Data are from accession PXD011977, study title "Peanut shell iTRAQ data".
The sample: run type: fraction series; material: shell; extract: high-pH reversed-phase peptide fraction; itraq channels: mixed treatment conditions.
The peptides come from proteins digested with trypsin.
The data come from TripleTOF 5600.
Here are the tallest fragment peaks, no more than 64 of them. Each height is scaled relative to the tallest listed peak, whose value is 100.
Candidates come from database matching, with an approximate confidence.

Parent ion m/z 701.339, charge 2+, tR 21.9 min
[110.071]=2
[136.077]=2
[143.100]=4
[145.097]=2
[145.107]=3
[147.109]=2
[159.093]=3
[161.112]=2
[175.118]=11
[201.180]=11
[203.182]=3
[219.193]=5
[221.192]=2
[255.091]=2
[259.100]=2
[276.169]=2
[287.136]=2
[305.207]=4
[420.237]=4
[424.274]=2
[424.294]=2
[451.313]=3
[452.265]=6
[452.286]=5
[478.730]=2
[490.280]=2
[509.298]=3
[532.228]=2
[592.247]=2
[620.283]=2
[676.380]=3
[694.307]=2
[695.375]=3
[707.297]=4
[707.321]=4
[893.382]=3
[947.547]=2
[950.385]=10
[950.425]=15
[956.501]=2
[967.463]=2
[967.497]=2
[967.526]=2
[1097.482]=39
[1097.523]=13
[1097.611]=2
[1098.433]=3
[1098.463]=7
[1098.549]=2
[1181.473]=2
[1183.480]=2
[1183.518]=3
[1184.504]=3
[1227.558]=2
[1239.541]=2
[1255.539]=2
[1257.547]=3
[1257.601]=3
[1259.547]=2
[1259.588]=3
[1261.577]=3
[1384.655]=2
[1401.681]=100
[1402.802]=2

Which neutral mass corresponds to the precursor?
1400.663 Da; that is (m/z − 1.00728) times 2.

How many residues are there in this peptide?
Peptide length = 9 residues.

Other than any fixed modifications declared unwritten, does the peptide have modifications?
Yes, it has an iTRAQ 8-plex tag on the N-terminus.

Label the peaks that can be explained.
y1 +R (175.118); y5 (620.283); y6 +S (707.321); y7 +W (893.382); y8 +G (950.425); b1 +(+304.21)-F (452.286); b2 +G (509.298); b3 +W (695.375); b6 +SAN (967.497); b7 +M (1098.549); b8 +E (1227.558); y2-NH3 (287.136); y4-NH3 (532.228); a1 (424.294); W immonium (159.093)

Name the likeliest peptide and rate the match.
1. (+304.21)-FGWSANMER: 0.99